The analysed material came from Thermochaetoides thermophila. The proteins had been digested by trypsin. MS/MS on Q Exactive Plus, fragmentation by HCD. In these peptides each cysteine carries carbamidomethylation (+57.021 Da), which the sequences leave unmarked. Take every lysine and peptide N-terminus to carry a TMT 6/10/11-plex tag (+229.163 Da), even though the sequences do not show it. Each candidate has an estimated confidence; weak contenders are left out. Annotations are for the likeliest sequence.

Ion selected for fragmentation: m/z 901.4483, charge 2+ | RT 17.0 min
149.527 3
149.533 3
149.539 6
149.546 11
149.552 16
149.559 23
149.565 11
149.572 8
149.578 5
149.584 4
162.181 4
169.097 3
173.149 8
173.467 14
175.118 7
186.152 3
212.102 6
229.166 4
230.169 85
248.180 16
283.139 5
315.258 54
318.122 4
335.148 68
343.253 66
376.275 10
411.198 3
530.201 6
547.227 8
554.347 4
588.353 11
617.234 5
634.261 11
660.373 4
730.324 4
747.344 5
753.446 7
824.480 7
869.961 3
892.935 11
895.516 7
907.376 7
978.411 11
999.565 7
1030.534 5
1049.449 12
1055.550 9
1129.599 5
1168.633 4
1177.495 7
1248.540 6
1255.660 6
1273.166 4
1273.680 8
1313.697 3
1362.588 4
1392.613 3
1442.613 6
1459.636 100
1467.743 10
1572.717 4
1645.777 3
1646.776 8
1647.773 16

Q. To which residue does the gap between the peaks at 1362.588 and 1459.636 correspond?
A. The spacing of 97.048 matches proline (P), whose residue mass is 97.053.

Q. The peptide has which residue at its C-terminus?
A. Arginine, R.

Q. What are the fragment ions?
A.
y(1): 175.118
y(2): 335.148
y(4): 547.227
y(5): 634.261
y(6): 747.344
y(7): 907.376
y(8): 978.411
y(9): 1049.449
y(10): 1177.495
y(11): 1248.540
y(12): 1362.588
y(13): 1459.636
y(13)^2+: 730.324
b(1): 343.253
b(3): 554.347
b(5): 753.446
b(6): 824.480
b(7): 895.516
b(8): 1055.550
b(9): 1168.633
b(10): 1255.660
b(12): 1467.743
y(2)-NH3: 318.122
y(4)-NH3: 530.201
y(5)-NH3: 617.234
y(13)-NH3: 1442.613
a(1): 315.258
precursor-NH3^2+: 892.935
internal PN: 212.102
internal PNA: 283.139
internal PNAQ: 411.198
intact tag: 230.169

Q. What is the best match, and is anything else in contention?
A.
  IPNAQAACISPDCR (99%)

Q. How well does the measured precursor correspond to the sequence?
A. The m/z should be 901.4480 in theory, so the error is +0.4 ppm.

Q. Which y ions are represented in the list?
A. y1, y2, y4, y5, y6, y7, y8, y9, y10, y11, y12 and y13.